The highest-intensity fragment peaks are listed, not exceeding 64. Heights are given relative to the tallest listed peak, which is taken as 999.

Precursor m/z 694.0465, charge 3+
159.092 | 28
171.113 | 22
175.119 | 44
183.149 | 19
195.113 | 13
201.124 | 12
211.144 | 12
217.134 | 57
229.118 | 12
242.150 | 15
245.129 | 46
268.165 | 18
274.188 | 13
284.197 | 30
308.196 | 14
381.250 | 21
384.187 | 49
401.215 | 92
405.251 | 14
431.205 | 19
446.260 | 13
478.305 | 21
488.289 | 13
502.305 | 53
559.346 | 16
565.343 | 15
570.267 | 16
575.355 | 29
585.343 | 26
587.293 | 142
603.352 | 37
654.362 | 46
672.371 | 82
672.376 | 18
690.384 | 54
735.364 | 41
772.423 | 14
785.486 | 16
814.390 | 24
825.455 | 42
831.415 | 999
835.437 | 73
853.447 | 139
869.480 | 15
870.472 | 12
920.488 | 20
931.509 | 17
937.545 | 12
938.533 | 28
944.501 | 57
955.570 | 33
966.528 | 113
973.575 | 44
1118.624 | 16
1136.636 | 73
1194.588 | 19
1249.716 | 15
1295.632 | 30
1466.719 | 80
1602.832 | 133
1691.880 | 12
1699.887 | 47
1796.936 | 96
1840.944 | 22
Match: LGLPPPPITSYIPFWPER, 99%
Calculated mass: 2079.1193 Da
Mass error: -0.8 ppm
Bonds covered: 13 of 17
Precursor neutral mass: 2079.118 Da
Stretches of unproven order: L1-G2, P7-I8, P13-F14, P16-E17
Peak assignments:
159.092: immonium W
171.113: b2
175.119: y1
183.149: internal LP-CO
195.113: internal PP
211.144: internal LP
217.134: internal PF-CO
245.129: internal PF
268.165: internal GLP
284.197: b3
308.196: internal LPP
381.250: b4
384.187: y3-NH3
401.215: y3
405.251: internal LPPP
431.205: internal PFW
478.305: b5
502.305: internal PPPPI
570.267: y4-NH3
575.355: b6
587.293: y4
603.352: internal PPPPIT
785.486: b8
814.390: y6-NH3
831.415: y6
944.501: y7
955.570: b10-H2O
973.575: b10
1118.624: b11-H2O
1136.636: b11
1194.588: y9
1249.716: b12
1295.632: y10
1602.832: y13
1699.887: y14
1796.936: y15

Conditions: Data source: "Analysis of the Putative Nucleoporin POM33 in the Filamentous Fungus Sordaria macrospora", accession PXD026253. The origin of the sample is Sordaria macrospora. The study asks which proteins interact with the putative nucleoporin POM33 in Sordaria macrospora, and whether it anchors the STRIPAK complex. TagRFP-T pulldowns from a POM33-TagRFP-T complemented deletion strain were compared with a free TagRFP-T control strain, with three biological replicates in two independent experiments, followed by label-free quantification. Mycelium grown 3 d in liquid BMM; anti-TagRFP-T immunoprecipitation on Protein G Dynabeads; SDS-PAGE, lanes cut into 4 pieces, tryptic in-gel digestion, C18 StageTips; nanoLC C18 94 min gradient, Q Exactive HF, top10 HCD DDA; MaxQuant LFQ. Conditions of this sample: material: mycelium; medium: biomalt maize medium (BMM), liquid; time: 3 days growth; extract: anti-TagRFP-T pulldown, in-gel tryptic digest. Protease for the digest: trypsin. MS used: Q Exactive HF. Fragments with a clear isotope pattern were recalculated as singly charged ions.